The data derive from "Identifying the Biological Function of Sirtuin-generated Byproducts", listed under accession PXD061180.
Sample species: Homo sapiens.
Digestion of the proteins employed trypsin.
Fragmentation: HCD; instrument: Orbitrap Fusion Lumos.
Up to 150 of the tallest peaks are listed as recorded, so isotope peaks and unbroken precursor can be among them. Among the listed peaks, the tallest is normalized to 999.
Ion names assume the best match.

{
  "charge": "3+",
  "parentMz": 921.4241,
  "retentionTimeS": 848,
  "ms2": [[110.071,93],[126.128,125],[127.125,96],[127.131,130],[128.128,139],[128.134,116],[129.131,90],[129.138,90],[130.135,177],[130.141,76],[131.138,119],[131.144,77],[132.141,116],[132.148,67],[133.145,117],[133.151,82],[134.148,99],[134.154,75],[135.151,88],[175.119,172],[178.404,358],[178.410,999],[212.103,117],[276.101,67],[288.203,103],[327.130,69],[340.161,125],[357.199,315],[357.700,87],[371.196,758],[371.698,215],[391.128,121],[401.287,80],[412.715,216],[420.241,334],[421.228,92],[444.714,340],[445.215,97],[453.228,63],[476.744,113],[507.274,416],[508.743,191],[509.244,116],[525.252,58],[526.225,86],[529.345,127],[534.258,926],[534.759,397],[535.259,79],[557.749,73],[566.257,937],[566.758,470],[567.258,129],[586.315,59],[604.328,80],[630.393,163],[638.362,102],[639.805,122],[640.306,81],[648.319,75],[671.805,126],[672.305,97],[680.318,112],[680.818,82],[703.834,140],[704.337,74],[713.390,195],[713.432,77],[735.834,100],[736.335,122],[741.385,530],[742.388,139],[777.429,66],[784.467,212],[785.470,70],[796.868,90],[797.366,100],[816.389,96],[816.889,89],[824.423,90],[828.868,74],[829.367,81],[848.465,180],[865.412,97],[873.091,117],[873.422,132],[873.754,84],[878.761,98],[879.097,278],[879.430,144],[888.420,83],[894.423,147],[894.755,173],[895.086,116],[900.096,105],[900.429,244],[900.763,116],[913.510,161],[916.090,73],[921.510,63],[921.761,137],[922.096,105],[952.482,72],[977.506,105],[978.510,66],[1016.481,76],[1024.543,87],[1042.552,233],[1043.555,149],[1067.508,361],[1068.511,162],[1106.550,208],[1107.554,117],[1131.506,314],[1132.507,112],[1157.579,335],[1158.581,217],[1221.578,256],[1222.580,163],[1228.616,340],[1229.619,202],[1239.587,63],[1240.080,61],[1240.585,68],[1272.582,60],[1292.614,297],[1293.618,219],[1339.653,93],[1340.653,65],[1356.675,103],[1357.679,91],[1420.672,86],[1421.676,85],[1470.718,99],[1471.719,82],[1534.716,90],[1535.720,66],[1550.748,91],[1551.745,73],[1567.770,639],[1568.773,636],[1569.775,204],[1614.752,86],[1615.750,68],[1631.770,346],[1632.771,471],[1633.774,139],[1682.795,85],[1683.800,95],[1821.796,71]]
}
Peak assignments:
mz,ion
110.071,immonium H
126.128,reporter
127.125,reporter
127.131,reporter
128.128,reporter
128.134,reporter
129.131,reporter
129.138,reporter
130.135,reporter
130.141,reporter
131.138,reporter
131.144,reporter
132.141,reporter
132.148,reporter
133.145,reporter
133.151,reporter
134.148,reporter
134.154,reporter
135.151,reporter
175.119,y1+
212.103,internal-PN
276.101,internal-M[+15.9949]Q
288.203,y2+
327.130,internal-DPN
340.161,internal-PNQ
371.196,b4++
371.698,b4++ M+1
391.128,internal-M[+15.9949]QD
401.287,y3+
420.241,b1+
444.714,b5++
445.215,b5++ M+1
507.274,b2+
508.743,b6++
509.244,b6++ M+1
526.225,internal-PNQAD
529.345,y4+
557.749,b7-NH3++
566.257,b7++
566.758,b7++ M+1
567.258,b7++ M+2
586.315,b3-H2O+
604.328,b3+
630.393,y5+
671.805,b9++
672.305,b9++ M+1
713.390,a4+
713.432,y6-CH4SO+
735.834,b10++
736.335,b10++ M+1
741.385,b4+
742.388,b4+ M+1
777.429,y6+
784.467,y7-CH4SO+
785.470,y7-CH4SO+ M+1
816.389,y14++
816.889,y14++ M+1
824.423,b5-CH4SO+
828.868,b12++
829.367,b12++ M+1
848.465,y7+
888.420,b5+
900.096,prec-CH4SO+++
900.429,prec-CH4SO+++ M+1
900.763,prec-CH4SO+++ M+2
913.510,y8-CH4SO+
952.482,b6-CH4SO+
977.506,y8+
978.510,y8+ M+1
1016.481,b6+
1042.552,y9-CH4SO+
1043.555,y9-CH4SO+ M+1
1067.508,b7-CH4SO+
1068.511,b7-CH4SO+ M+1
1106.550,y9+
1107.554,y9+ M+1
1131.506,b7+
1132.507,b7+ M+1
1157.579,y10-CH4SO+
1158.581,y10-CH4SO+ M+1
1221.578,y10+
1222.580,y10+ M+1
1228.616,y11-CH4SO+
1229.619,y11-CH4SO+ M+1
1292.614,y11+
1293.618,y11+ M+1
1356.675,y12-CH4SO+
1357.679,y12-CH4SO+ M+1
1420.672,y12+
1421.676,y12+ M+1
1470.718,y13-CH4SO+
1471.719,y13-CH4SO+ M+1
1534.716,y13+
1535.720,y13+ M+1
1567.770,y14-CH4SO+
1568.773,y14-CH4SO+ M+1
1569.775,y14-CH4SO+ M+2
1614.752,y14-NH3+
1615.750,y14-NH3+ M+1
1631.770,y14+
1632.771,y14+ M+1
1633.774,y14+ M+2
1682.795,y15-CH4SO+
1683.800,y15-CH4SO+ M+1
ID: [+304.2071]-DSPHM[+15.9949]QDPNQADEEAM[+15.9949]TQIIR
Confidence: very strong
Modifications: a TMTpro tag on the N-terminus, oxidation on M5 and oxidation on M16; Formula: C106[13C]7H181N31[15N]2O43S2; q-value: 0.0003; Protein match: Nuclear transcription factor Y subunit alpha (NFYA, P23511)